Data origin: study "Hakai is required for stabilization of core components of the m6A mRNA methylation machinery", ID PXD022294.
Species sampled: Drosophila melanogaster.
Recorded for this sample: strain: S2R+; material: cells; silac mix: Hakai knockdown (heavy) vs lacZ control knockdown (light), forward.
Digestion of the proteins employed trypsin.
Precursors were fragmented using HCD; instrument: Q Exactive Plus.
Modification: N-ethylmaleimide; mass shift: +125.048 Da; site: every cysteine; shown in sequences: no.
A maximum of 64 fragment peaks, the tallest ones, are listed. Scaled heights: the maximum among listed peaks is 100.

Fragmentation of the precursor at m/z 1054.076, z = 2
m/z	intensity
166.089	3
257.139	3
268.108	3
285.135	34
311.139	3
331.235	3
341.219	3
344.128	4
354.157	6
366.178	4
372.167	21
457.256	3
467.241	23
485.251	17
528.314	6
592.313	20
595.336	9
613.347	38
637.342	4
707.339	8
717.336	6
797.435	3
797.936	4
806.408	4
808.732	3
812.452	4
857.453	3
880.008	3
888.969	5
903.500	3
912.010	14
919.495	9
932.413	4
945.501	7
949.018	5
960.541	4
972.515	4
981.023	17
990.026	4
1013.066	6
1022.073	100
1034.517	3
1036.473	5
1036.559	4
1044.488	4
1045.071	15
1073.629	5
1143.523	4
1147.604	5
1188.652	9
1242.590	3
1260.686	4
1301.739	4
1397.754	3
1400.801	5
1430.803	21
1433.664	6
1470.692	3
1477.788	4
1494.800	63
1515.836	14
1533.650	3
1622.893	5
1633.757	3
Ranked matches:
#1 FHSLKPHLLDIVDNM[Oxidation]LAK (0.99)
Modifications: oxidation on M15 | Monoisotopic mass: 2106.1296 Da | Bonds covered: 15 of 17 | Protein match: AT21416p (Past1, Q8T8W3) | Protein positions: 374-391 | Organism: Drosophila melanogaster | Measured neutral mass: 2106.137 Da | Stretches of unproven order: F1-H2, N14-M15
Peak labels:
- 331.235: y3
- 592.313: y5
- 707.339: y6
- 806.408: y7
- 919.495: y8
- 1034.517: y9
- 1147.604: y10
- 1260.686: y11
- 1397.754: y12
- 1494.800: y13
- 1622.893: y14
- 912.010: y16++
- 285.135: b2
- 372.167: b3
- 485.251: b4
- 613.347: b5
- 960.541: b8
- 1073.629: b9
- 1188.652: b10
- 1301.739: b11
- 1400.801: b12
- 1515.836: b13
- 945.501: b16++
- 981.023: b17++
- 1430.803: y13-CH4SO
- 880.008: y16-CH4SO++
- 903.500: y16-NH3++
- 354.157: b3-H2O
- 467.241: b4-H2O
- 595.336: b5-H2O
- 528.314: b9-H2O++
- 972.515: b17-NH3++
- 257.139: a2
- 457.256: a4
- 1022.073: precursor-CH4SO++
- 1045.071: precursor-H2O++